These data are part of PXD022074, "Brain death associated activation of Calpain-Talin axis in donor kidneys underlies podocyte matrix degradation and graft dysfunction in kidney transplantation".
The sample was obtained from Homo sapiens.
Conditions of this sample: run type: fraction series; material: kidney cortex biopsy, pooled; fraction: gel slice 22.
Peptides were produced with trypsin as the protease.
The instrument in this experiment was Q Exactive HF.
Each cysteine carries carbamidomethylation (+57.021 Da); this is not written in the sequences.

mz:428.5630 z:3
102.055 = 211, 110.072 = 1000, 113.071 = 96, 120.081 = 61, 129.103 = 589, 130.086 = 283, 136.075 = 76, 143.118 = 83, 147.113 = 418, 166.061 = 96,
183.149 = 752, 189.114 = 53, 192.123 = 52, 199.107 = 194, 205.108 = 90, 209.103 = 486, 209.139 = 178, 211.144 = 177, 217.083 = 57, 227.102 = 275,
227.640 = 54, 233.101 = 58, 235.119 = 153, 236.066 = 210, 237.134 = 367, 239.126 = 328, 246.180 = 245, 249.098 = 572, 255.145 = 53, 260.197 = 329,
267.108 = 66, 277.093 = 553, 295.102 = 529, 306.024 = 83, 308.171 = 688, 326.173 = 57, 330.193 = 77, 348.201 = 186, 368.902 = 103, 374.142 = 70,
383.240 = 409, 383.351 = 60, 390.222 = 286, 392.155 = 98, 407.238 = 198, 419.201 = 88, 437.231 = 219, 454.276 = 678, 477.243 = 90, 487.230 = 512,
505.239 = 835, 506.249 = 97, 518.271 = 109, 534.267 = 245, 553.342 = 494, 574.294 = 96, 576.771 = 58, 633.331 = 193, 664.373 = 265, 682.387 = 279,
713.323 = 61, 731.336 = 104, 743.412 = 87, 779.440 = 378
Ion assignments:
147.113 y1
246.180 y2
383.240 y3
192.123 y3++
454.276 y4
227.640 y4++
553.342 y5
682.387 y6
779.440 y7
390.222 y7++
295.102 b2
392.155 b3
505.239 b4
731.336 b6
129.103 y1-H2O
130.086 y1-NH3
664.373 y6-H2O
277.093 b2-H2O
374.142 b3-H2O
487.230 b4-H2O
713.323 b6-H2O
267.108 a2
477.243 a4
183.149 internal PL-CO
199.107 internal PE-CO
209.103 internal AH
209.139 internal HV-CO
211.144 internal PL
227.102 internal PE
235.119 internal HP
237.134 internal HV
308.171 internal VAH
348.201 internal HPL
407.238 internal VAHV
534.267 internal PEVAH
633.331 internal PEVAHV
102.055 imm(E)
110.072 imm(H)
Peptide: (+42.01)-DHPLPEVAHVK (85%) / something else (15%)
PTMs: acetylation on the N-terminus; Calculated mass: 1282.6670 Da; Error: +0.1 ppm; Cleavages seen: 9 of 10; Protein match: Cytochrome c oxidase subunit 4 isoform 1, mitochondrial (COX4I1, P13073); Protein's organism: Homo sapiens; Order not fixed by the main ion series: D1-H2